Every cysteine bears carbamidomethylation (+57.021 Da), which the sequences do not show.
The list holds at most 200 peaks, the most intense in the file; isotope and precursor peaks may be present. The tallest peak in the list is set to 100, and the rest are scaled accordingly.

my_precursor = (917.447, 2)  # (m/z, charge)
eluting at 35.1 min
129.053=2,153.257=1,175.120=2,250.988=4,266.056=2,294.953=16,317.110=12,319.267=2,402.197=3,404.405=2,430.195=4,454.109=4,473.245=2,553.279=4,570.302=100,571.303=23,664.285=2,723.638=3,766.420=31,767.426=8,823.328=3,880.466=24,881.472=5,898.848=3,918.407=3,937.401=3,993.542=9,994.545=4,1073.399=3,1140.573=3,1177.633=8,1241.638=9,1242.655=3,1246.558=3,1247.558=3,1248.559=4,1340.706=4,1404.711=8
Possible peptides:
#1 SDNIYTM[Oxidation]INPVPPGGSR (99%)
Modified residues: oxidation on M7
Calculated monoisotopic mass: 1832.8727 Da
Cleavages seen: 10 of 16
Protein's organism: Homo sapiens
Precursor neutral mass: 1832.879 Da
Explained peaks: 570.302 y6, 766.420 y8, 880.466 y9, 571.303 y6 iso1, 317.110 b3, 1241.638 y12, 993.542 y10, 767.426 y8 iso1, 1177.633 y12-CH4SO, 1404.711 y13, 881.472 y9 iso1, 994.545 y10 iso1, 430.195 b4, 1248.559 b11-H2O iso2, 1340.706 y13-CH4SO, 553.279 y6-NH3, 1246.558 b11-H2O, 1140.573 y11, 1247.558 b11-H2O iso1, 937.401 b8-NH3, 823.328 b7-H2O, 402.197 a4, 473.245 y5, 175.120 y1

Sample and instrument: The sample derives from Homo sapiens. The experiment used HCD for fragmentation.